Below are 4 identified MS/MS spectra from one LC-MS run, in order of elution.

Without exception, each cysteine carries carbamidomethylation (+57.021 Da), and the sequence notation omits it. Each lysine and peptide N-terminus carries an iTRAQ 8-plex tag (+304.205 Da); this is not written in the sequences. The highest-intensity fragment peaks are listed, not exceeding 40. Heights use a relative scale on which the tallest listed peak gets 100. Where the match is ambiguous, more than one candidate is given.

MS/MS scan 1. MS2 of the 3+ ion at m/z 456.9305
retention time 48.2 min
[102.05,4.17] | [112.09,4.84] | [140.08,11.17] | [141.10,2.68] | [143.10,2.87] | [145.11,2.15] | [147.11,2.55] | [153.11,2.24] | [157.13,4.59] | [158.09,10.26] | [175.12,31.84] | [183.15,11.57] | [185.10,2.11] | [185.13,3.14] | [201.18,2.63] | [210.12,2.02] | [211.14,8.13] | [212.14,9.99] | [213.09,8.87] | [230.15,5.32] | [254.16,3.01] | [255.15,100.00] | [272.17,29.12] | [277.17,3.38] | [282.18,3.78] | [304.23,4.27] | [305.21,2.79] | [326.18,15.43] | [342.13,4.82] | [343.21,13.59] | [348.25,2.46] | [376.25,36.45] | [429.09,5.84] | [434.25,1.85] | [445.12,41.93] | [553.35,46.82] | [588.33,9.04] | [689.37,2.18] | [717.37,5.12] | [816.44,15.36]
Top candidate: APDEVPLAPR
Confidence: very high, 99%
Molecular formula: C54[13C]7H101N16[15N]O18; Precursor mass error: -1.4 ppm; Matched intensity: 79%; Backbone bonds with an ion: 7 of 9; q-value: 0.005; Measured neutral mass: 1367.770 Da; Residues the ladder does not order: P2-D3, P6-L7
Annotated peaks:
102.05: imm. E
112.09: imm. R-NH3
157.13: internal-LA-CO
158.09: y1-NH3
175.12: y1
183.15: internal-PL-CO
185.13: internal-LA
211.14: internal-PL
213.09: internal-PD
254.16: y2-H2O
255.15: y2-NH3
272.17: y2
277.17: y5^2
282.18: internal-PLA
305.21: whole tag
326.18: y3-NH3
342.13: internal-PDE
343.21: y3
348.25: a1
376.25: b1
553.35: y5
588.33: b3
689.37: a4
717.37: b4
816.44: b5

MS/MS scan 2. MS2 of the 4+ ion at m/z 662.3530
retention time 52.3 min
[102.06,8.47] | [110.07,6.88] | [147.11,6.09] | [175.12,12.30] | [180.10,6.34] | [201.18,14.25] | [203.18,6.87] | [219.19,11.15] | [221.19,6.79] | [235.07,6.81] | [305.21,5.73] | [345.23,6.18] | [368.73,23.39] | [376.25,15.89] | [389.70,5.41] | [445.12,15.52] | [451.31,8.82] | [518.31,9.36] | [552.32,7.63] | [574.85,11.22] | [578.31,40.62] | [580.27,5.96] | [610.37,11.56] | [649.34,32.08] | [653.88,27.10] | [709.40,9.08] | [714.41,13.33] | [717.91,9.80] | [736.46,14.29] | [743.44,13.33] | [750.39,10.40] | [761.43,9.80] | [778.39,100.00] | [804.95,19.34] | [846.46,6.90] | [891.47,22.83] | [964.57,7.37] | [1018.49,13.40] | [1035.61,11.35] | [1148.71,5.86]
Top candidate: ASDAEIM(ox)SSQSALALDERK
Confidence: very high, 99%
Molecular formula: C96[13C]14H188N30[15N]2O40S; Precursor mass error: +1.4 ppm; Matched intensity: 72%; Backbone bonds with an ion: 15 of 18; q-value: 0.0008; Measured neutral mass: 2645.383 Da; Residues the ladder does not order: S2-D3, L15-D16, E17-R18
Annotated peaks:
102.06: imm. E
235.07: internal-M(ox)S
305.21: whole tag
368.73: y3^2
376.25: b1
451.31: y1
518.31: y6^2
574.85: y7^2
578.31: b3
610.37: y8^2
649.34: b4
653.88: y9^2
709.40: y10-NH3^2
717.91: y10^2
736.46: y3
750.39: a5
761.43: y11^2
778.39: b5
804.95: y12^2
891.47: b6
964.57: y5
1035.61: y6

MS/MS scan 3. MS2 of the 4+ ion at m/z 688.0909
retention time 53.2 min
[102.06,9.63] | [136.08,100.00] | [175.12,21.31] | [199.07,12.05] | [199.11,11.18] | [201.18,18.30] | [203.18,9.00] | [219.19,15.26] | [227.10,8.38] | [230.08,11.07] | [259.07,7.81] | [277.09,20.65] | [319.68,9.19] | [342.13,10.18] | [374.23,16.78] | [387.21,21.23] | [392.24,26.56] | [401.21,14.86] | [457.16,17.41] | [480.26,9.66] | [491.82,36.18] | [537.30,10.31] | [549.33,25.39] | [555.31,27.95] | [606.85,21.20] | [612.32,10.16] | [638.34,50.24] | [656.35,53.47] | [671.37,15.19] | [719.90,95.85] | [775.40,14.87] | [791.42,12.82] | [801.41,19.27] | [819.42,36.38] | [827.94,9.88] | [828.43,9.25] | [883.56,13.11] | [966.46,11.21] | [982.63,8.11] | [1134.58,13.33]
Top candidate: SYTYM(ox)ESEPEDDVYLKR
Confidence: very high, 99%
Molecular formula: C107[13C]14H185N27[15N]2O41S; Precursor mass error: -2.5 ppm; Matched intensity: 83%; Backbone bonds with an ion: 13 of 16; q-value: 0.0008; Measured neutral mass: 2748.334 Da; Residues the ladder does not order: S7-E8, Y14-K16
Annotated peaks:
102.06: imm. E
136.08: imm. Y
175.12: y1
199.11: internal-EP-CO
227.10: internal-EP
259.07: internal-M(ox)E-H2O
277.09: internal-M(ox)E
342.13: internal-PED
392.24: b1
457.16: internal-PEDD
480.26: y9^3
491.82: y5^2
537.30: b2-H2O
549.33: y6^2
555.31: b2
606.85: y7^2
638.34: b3-H2O
656.35: b3
671.37: y8^2
719.90: y9^2
775.40: y10-H2O^2
791.42: a4
801.41: b4-H2O
819.42: b4
827.94: y11^2
828.43: y11^2+i
883.56: y4
966.46: b5
982.63: y5

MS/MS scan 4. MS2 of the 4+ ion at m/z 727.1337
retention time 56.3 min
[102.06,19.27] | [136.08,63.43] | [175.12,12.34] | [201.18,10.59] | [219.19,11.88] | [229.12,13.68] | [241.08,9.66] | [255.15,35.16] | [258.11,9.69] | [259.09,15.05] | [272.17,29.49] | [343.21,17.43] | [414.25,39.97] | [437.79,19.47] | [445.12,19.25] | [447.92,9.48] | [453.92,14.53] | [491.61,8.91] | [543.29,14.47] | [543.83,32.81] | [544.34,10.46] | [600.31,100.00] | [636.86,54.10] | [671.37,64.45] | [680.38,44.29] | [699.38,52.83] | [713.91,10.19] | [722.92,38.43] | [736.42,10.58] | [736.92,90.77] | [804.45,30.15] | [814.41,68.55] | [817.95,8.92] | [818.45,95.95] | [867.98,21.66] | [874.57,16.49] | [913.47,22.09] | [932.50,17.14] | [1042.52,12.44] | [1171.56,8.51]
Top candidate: KHPDADSLYVEEVDVGEAAPR
Confidence: very high, 99%
Molecular formula: C113[13C]14H201N33[15N]2O42; Precursor mass error: -0.7 ppm; Matched intensity: 87%; Backbone bonds with an ion: 17 of 20; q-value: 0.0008; Measured neutral mass: 2904.506 Da; Residues the ladder does not order: K1-H2, P3-D4, A5-D6
Annotated peaks:
102.06: imm. E
136.08: imm. Y
175.12: y1
229.12: internal-VE
241.08: internal-EE-H2O
255.15: y2-NH3
258.11: internal-GEA
259.09: internal-EE
272.17: y2
343.21: y3
414.25: y4
437.79: b2^2
453.92: b7^3
491.61: b8^3
543.29: y5
543.83: b4^2
544.34: b4^2+i
600.31: y6
636.86: b6^2
671.37: b7-H2O^2
680.38: b7^2
699.38: y7
736.92: b8^2
814.41: y8
818.45: b9^2
867.98: b10^2
874.57: b2
913.47: y9
932.50: b11^2
1042.52: y10
1171.56: y11

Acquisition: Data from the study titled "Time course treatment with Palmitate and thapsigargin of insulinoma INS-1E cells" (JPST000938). This sample is of Rattus rattus origin. Recorded for this sample: material: INS-1E insulinoma cells; strain: INS-1E. Protease for the digest: trypsin. Data were collected with HCD fragmentation on LTQ Orbitrap Velos.